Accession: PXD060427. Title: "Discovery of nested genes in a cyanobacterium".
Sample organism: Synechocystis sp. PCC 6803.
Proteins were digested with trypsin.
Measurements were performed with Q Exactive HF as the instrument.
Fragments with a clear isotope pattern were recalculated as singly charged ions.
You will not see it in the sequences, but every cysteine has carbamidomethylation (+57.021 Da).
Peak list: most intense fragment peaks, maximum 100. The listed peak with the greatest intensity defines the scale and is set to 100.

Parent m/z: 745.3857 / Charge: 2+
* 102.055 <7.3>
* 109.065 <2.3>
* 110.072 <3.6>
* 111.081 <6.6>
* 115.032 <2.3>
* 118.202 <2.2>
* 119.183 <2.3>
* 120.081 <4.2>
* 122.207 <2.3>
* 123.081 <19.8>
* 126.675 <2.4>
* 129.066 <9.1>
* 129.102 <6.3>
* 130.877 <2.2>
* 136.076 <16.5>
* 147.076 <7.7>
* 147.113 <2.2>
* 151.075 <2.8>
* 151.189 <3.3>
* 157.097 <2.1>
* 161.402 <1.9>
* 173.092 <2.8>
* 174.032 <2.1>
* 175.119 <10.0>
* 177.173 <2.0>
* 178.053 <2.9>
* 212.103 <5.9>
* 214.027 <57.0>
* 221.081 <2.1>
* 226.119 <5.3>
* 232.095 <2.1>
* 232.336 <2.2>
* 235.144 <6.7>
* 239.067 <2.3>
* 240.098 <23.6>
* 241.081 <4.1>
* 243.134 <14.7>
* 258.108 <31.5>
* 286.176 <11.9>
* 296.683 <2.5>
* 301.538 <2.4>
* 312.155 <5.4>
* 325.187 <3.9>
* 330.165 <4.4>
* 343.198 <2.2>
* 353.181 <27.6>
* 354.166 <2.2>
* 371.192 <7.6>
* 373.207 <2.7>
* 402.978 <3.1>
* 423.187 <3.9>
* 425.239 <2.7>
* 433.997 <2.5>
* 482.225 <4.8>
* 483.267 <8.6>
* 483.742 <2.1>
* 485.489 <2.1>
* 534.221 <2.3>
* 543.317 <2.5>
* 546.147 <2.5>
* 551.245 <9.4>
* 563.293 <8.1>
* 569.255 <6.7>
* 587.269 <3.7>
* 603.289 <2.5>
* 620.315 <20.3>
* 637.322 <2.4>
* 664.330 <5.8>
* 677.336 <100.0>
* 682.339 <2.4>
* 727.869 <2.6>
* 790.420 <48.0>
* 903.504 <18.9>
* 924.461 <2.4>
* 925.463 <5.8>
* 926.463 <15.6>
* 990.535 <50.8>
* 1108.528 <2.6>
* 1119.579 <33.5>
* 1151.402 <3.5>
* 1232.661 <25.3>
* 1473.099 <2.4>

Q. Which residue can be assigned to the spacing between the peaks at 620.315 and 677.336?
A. Observed 57.021, residue mass 57.021, matched to glycine (G).

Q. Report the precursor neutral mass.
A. 1488.757 Da = 2 × (m/z − 1.00728).

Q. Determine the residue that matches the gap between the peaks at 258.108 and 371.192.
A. The difference is 113.084, which corresponds to leucine or isoleucine (L/I), residue mass 113.084.

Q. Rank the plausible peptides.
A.
1. EQLESLLGGPQYR	0.99

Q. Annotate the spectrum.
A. 175.119 [y1 +R] | 563.293 [y4 +PQY] | 620.315 [y5 +G] | 677.336 [y6 +G] | 790.420 [y7 +L] | 903.504 [y8 +L] | 990.535 [y9 +S] | 1119.579 [y10 +E] | 1232.661 [y11 +L] | 258.108 [b2 +EQ] | 371.192 [b3 +L] | 587.269 [b5 +ES] | 603.289 [y5-NH3] | 240.098 [b2-H2O] | 241.081 [b2-NH3] | 353.181 [b3-H2O] | 354.166 [b3-NH3] | 482.225 [b4-H2O] | 569.255 [b5-H2O] | 682.339 [b6-H2O] | 102.055 [a1] | 343.198 [a3] | 212.103 [internal GGP] | 226.119 [internal PQ] | 243.134 [internal LE] | 312.155 [internal LES-H2O] | 325.187 [internal LGGP] | 330.165 [internal LES] | 136.076 [imm Y]

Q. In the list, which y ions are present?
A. y1, y4, y5, y6, y7, y8, y9, y10 and y11.

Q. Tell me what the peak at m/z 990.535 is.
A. The m/z 990.535 peak is y9, meaning the last 9 residues (SLLGGPQYR), charge 1+.